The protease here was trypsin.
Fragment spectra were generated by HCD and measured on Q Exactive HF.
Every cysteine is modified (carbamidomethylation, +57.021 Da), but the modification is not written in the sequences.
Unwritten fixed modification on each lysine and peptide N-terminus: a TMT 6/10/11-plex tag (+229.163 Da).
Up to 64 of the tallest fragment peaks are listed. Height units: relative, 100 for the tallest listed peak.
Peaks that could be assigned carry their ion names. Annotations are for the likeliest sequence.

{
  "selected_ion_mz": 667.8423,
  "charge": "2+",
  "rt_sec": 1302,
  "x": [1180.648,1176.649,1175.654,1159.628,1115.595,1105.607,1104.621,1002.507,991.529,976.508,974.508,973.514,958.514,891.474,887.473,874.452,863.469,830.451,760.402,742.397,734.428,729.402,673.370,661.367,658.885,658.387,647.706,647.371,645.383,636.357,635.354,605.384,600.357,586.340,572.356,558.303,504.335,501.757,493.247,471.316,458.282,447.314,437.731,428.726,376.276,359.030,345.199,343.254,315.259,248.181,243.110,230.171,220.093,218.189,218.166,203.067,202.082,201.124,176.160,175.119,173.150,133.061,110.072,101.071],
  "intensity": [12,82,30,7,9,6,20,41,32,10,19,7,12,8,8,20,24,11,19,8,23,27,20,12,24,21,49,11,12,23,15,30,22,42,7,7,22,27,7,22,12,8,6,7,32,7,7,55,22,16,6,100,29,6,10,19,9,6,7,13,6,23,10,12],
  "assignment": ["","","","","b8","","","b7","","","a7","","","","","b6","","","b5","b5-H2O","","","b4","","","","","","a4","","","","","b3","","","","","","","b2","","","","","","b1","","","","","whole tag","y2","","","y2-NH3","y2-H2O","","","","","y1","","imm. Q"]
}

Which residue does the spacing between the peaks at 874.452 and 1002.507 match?
The two peaks differ by 128.055; this matches glutamine (Q), residue mass 128.059.

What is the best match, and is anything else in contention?
DLQSSNQLSN
ID confidence: high

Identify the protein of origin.
Glucose-6-phosphate 1-dehydrogenase (G6pdx, P05370), residues 176 to 185.

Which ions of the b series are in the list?
b1, b2, b3, b4, b5, b6, b7 and b8.

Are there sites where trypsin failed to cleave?
No site was missed.